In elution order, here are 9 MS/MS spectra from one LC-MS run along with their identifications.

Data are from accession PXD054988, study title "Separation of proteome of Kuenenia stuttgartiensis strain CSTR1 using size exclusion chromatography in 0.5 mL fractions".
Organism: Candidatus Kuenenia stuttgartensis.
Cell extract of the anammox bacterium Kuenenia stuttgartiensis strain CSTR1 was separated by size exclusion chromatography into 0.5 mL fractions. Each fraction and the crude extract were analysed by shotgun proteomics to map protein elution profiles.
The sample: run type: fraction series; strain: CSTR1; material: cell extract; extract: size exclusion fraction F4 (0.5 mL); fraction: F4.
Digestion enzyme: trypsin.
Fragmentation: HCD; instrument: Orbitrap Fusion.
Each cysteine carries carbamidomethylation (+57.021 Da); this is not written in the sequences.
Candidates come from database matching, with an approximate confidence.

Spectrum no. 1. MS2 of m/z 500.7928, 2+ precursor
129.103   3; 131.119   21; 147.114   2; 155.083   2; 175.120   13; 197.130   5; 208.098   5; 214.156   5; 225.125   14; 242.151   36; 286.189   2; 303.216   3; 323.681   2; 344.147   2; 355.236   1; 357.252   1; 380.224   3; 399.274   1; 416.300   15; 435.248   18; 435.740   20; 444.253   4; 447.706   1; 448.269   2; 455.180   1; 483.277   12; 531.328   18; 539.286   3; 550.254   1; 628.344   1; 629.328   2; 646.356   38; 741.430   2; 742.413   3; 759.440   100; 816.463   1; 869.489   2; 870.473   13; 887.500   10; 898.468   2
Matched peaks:
y1 175.12
a2 214.16
b2-NH3 225.13
b2 242.15
y2-NH3 286.19
y2 303.22
y5^2 323.68
internal IDD 344.15
b3 355.24
y6^2 380.22
y3-NH3 399.27
y3 416.30
y7-H2O^2 435.25
y7-NH3^2 435.74
y7^2 444.25
y4 531.33
y5-H2O 628.34
y5-NH3 629.33
y5 646.36
y6-H2O 741.43
y6-NH3 742.41
y6 759.44
y7-H2O 869.49
y7-NH3 870.47
y7 887.50
Proposed peptides:
#1 LQIDDIKR (secure)
Calculated monoisotopic mass: 999.5713 Da | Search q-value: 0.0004 | Taxon: Kuenenia stuttgartiensis

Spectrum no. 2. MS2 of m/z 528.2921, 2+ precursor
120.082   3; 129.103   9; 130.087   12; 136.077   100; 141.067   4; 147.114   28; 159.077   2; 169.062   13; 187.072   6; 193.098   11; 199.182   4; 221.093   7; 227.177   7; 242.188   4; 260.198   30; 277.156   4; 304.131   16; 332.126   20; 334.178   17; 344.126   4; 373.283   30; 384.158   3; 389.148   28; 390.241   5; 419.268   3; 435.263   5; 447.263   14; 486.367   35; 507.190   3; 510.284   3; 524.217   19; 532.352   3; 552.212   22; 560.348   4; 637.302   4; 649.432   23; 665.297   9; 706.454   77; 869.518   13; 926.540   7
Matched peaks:
y1-H2O 129.10
y1-NH3 130.09
imm. Y 136.08
y1 147.11
a2 159.08
b2-H2O 169.06
b2 187.07
internal GY-CO 193.10
internal IL-CO 199.18
internal GY 221.09
internal IL 227.18
y2-H2O 242.19
y2 260.20
internal YI 277.16
b3-H2O 332.13
internal GYI 334.18
y3 373.28
internal YGY 384.16
b4-H2O 389.15
internal YIL 390.24
y7^2 435.26
internal GYIL 447.26
y4 486.37
b5-H2O 552.21
y5 649.43
b6-H2O 665.30
y6 706.45
y7 869.52
y8 926.54
Proposed peptides:
#1 EGYGYILLK (secure)
Calculated monoisotopic mass: 1054.5699 Da | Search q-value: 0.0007 | Taxon: Kuenenia stuttgartiensis

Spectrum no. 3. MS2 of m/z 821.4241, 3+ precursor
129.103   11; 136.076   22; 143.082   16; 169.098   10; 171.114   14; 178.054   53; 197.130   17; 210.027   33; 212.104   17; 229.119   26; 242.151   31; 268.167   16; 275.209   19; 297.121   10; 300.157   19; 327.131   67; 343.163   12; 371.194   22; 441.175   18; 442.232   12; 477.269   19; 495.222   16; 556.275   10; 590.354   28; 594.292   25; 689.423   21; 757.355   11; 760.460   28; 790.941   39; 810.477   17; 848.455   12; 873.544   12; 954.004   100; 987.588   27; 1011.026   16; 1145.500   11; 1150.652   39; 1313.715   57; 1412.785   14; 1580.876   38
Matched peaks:
y1-H2O 129.10
imm. Y 136.08
b2 143.08
internal PA 169.10
internal AV 171.11
internal NP 212.10
internal VE 229.12
b3 242.15
internal PAV 268.17
y2 275.21
internal AVE 300.16
internal PND 327.13
b4 371.19
internal YYN 441.18
b5 442.23
y4 477.27
internal PNDPA 495.22
b6 556.28
y5 590.35
internal PAVYY 594.29
y6 689.42
y7 760.46
y14^2 790.94
y15^2 848.46
y8 873.54
y17^2 954.00
y9 987.59
y18^2 1011.03
y10 1150.65
y11 1313.72
y12 1412.79
y14 1580.88
Proposed peptides:
#1 AAVEANPNDPAVYYNLAVLSDKK (secure)
Calculated monoisotopic mass: 2461.2489 Da | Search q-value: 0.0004 | Taxon: Kuenenia stuttgartiensis

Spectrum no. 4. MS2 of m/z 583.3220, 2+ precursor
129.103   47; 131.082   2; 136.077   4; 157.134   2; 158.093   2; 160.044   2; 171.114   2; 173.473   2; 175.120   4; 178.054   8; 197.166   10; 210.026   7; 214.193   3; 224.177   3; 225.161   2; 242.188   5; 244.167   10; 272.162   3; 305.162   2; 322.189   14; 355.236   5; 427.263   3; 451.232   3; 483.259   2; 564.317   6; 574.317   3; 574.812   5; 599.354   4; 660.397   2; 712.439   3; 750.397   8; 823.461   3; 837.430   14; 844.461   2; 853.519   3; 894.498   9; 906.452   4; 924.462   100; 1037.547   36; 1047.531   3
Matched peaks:
y1-NH3 158.09
y1 175.12
a2 214.19
b2-H2O 224.18
b2-NH3 225.16
b2 242.19
y2-NH3 305.16
y2 322.19
y3 451.23
y4 564.32
prec-H2O^2 574.32
prec-NH3^2 574.81
y5 750.40
y6 837.43
b7 844.46
y7-H2O 906.45
y7 924.46
y8 1037.55
Proposed peptides:
#1 KISSWLEFR (secure)
Calculated monoisotopic mass: 1164.6291 Da | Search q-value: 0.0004 | Taxon: Kuenenia stuttgartiensis

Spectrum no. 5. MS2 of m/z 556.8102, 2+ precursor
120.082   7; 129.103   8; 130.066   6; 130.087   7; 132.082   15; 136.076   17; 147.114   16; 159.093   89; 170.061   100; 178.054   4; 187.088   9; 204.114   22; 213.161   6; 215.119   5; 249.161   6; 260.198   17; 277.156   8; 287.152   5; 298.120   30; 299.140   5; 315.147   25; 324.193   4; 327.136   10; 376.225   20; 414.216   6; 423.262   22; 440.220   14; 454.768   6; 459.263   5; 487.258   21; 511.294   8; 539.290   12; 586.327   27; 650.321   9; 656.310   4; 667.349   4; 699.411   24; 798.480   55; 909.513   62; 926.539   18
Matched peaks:
y1-H2O 129.10
y1-NH3 130.09
imm. Y 136.08
y1 147.11
imm. W 159.09
internal VI 213.16
internal IY-CO 249.16
y2 260.20
internal IY 277.16
a2 287.15
b2-NH3 298.12
internal YY-CO 299.14
b2 315.15
internal YY 327.14
internal VIY 376.23
b3 414.22
y3 423.26
internal IYY 440.22
internal VIYY 539.29
y4 586.33
y5 699.41
y6 798.48
y7-NH3 909.51
y7 926.54
Proposed peptides:
#1 WQVIYYIK (secure)
Calculated monoisotopic mass: 1111.6066 Da | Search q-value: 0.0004

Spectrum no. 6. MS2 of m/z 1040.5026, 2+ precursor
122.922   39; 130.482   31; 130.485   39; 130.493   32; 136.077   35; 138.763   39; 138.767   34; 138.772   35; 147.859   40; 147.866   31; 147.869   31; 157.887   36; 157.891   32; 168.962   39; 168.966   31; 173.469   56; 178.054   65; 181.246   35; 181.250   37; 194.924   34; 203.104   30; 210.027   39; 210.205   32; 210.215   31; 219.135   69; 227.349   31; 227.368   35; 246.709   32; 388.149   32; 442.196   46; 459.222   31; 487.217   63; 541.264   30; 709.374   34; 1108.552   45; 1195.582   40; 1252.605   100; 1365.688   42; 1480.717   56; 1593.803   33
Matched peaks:
b4 388.15
a5 459.22
b5 487.22
y6 709.37
y11 1108.55
y12 1195.58
y13 1252.61
y14 1365.69
y15 1480.72
y16 1593.80
Proposed peptides:
#1 SGENVLDLGSGGGIDCFIAAK (probable)
Calculated monoisotopic mass: 2078.9943 Da | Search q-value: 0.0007

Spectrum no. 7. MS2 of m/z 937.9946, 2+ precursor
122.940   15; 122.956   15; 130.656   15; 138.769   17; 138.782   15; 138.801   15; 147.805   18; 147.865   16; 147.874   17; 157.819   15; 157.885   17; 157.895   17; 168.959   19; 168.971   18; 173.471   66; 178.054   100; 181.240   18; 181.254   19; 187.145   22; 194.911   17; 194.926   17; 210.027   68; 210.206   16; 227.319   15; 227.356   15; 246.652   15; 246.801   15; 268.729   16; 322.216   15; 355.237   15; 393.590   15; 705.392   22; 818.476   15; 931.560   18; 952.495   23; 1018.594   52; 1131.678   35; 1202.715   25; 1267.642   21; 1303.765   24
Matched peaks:
y6 705.39
y7 818.48
y8 931.56
y9 1018.59
y10 1131.68
y11 1202.72
y12 1303.77
Proposed peptides:
#1 ENAEQTALSLITTSIQR (probable)
Calculated monoisotopic mass: 1873.9745 Da | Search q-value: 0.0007 | Taxon: Kuenenia stuttgartiensis

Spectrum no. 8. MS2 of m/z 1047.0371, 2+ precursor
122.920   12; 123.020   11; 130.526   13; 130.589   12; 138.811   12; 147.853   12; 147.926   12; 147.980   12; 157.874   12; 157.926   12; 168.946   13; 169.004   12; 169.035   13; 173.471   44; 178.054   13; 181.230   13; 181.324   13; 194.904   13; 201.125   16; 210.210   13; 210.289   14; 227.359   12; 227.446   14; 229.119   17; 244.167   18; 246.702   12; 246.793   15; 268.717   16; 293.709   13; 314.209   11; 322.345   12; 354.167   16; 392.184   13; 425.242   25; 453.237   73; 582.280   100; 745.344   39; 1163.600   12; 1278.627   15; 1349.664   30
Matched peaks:
b2 201.13
y2 244.17
b3 314.21
b4-H2O 425.24
y10 1163.60
y11 1278.63
y12 1349.66
Proposed peptides:
#1 SLLETSIADFSIEESNLPK (probable)
Calculated monoisotopic mass: 2092.0576 Da | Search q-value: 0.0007 | Taxon: Kuenenia stuttgartiensis

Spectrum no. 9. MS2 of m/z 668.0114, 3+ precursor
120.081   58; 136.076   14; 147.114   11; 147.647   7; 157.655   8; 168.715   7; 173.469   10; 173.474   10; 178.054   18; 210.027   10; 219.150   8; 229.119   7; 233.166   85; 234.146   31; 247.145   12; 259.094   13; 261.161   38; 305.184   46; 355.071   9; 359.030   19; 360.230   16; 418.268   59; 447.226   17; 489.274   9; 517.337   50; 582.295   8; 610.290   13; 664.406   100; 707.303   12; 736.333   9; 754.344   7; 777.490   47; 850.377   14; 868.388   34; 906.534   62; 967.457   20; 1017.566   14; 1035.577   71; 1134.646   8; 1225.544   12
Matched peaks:
imm. F 120.08
imm. Y 136.08
y1 147.11
internal FV-CO 219.15
internal VE 229.12
a2 233.17
y2 234.15
internal FV 247.15
internal EE 259.09
b2 261.16
y3 305.18
internal IFV 360.23
y4 418.27
b4 447.23
internal EIFV 489.27
y5 517.34
a5 582.30
b5 610.29
y6 664.41
b7-H2O 736.33
b7 754.34
y7 777.49
b8-H2O 850.38
b8 868.39
y8 906.53
b9 967.46
y9-H2O 1017.57
y9 1035.58
y10 1134.65
b11 1225.54
Proposed peptides:
#1 FIADYGSNVEEIFVLASK (secure)
Calculated monoisotopic mass: 2001.0095 Da | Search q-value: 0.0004 | Taxon: Kuenenia stuttgartiensis